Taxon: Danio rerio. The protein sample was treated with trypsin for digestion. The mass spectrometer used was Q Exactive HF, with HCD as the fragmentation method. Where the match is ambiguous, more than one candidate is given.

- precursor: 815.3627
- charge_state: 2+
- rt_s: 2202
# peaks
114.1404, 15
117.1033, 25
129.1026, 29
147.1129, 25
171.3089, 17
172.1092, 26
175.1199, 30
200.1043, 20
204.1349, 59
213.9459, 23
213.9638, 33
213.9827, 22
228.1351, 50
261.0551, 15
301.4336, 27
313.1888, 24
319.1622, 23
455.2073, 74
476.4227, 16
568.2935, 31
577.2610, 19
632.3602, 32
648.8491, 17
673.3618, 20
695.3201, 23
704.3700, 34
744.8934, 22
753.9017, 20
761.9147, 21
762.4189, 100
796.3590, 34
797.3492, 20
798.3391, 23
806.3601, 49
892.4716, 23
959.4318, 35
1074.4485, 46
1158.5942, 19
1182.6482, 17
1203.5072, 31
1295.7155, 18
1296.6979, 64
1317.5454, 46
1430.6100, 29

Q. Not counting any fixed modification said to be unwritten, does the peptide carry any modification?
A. The answer is no.

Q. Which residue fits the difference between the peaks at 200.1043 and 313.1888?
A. Gap 113.0845: leucine or isoleucine (L/I), residue mass 113.0841.

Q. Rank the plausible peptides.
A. QALNEDYTNSGFDR
Confidence: firm, 99%
Competing matches: none

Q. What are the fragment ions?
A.
806.3601 parent-H2O++
1317.5454 y11
1074.4485 y9
959.4318 y8
796.3590 y7
1203.5072 y10
175.1199 y1
1430.6100 y12
172.1092 a2
313.1888 b3
695.3201 y6
200.1043 b2